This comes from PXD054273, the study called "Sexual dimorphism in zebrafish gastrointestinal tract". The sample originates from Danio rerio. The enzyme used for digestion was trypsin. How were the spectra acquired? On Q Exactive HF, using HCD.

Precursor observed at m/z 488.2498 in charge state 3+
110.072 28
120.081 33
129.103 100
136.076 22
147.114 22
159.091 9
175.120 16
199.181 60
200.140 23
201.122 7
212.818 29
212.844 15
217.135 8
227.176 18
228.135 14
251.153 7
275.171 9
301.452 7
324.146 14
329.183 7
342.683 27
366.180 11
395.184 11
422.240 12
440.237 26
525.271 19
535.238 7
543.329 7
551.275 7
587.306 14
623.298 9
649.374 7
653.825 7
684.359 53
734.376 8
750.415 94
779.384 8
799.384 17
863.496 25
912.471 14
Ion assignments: immonium H = 110.07 | immonium F = 120.08 | a1 = 129.10 | immonium W = 159.09 | y1 = 175.12 | a2 = 200.14 | b2 = 228.14 | int HI = 251.15 | int WH = 324.15 | y6^2 = 342.68 | int HID = 366.18 | int AWH = 395.18 | y4 = 440.24 | y9^2 = 525.27 | b4 = 551.28 | y5 = 587.31 | y11^2 = 653.83 | y6 = 684.36 | b6 = 779.38 | y7 = 799.38 | y8 = 912.47
Sequences that fit:
1. [Carbamidomethyl]-VAWHIDPFGHAR (very likely)
PTMs: carbamidomethylation on the N-terminus
Theoretical neutral mass: 1461.7266 Da
Error: +0.7 ppm
Explained intensity: 55%
From protein: Alpha-mannosidase (man2b1, A0A8M2BH83)
Location: 172-183